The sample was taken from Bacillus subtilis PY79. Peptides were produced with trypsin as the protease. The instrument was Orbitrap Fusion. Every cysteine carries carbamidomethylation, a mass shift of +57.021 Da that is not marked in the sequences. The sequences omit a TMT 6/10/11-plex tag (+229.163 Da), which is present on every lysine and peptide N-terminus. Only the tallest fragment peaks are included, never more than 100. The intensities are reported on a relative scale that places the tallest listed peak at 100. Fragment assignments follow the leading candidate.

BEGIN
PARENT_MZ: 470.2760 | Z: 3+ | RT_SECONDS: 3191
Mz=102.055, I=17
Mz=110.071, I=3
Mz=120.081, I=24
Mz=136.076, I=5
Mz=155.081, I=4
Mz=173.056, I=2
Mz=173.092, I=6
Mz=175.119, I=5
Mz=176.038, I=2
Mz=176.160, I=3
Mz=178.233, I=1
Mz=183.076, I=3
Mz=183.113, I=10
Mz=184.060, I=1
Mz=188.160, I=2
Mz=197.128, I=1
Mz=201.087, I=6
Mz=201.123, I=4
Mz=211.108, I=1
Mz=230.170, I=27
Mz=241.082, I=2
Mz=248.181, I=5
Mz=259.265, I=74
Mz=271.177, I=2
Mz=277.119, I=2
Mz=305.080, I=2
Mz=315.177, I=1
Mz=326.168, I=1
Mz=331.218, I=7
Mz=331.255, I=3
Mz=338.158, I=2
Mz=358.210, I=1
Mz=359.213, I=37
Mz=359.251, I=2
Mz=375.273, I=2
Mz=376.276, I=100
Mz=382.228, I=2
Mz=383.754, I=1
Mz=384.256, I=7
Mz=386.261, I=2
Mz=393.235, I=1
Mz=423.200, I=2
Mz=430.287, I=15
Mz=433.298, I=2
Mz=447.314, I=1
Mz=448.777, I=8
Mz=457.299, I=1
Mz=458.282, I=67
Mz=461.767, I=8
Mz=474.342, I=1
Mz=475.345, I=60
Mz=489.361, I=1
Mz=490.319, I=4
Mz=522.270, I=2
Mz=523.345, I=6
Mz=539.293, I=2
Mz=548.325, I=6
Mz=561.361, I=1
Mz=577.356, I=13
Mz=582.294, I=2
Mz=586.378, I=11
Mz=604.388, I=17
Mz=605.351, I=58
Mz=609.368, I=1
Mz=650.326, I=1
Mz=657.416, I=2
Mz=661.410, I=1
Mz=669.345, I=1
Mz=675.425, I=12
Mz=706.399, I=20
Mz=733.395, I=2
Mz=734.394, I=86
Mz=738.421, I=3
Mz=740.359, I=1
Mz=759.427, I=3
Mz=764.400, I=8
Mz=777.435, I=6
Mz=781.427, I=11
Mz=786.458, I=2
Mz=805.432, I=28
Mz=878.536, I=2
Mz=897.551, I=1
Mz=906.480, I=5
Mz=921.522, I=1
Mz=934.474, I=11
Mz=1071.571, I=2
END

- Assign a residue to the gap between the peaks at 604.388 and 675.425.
  The gap equals 71.037 and corresponds to alanine (A), which has a residue mass of 71.037.

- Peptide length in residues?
  8 residues long.

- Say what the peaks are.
  376.276 y1+ +K, 475.345 y2+ +V, 604.388 y3+ +E, 675.425 y4+ +A, 359.213 b1+ +E, 458.282 b2+ +V, 605.351 b3+ +F, 734.394 b4+ +E, 805.432 b5+ +A, 934.474 b6+ +E, 359.251 y1-NH3+, 586.378 y3-H2O+, 657.416 y4-H2O+, 786.458 y5-H2O+, 331.218 a1+, 430.287 a2+, 577.356 a3+, 706.399 a4+, 777.435 a5+, 906.480 a6+, 173.092 EA-CO internal, 183.076 EA-H2O internal, 201.087 EA internal, 277.119 FE internal, 102.055 E immonium, 120.081 F immonium, 230.170 intact tag

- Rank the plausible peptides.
  * EVFEAEVK, 99%

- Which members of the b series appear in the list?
  b1, b2, b3, b4, b5 and b6.

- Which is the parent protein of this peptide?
  Small ribosomal subunit protein bS1 homolog (ypfD, P38494), residues 103 to 110.

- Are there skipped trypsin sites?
  There are none.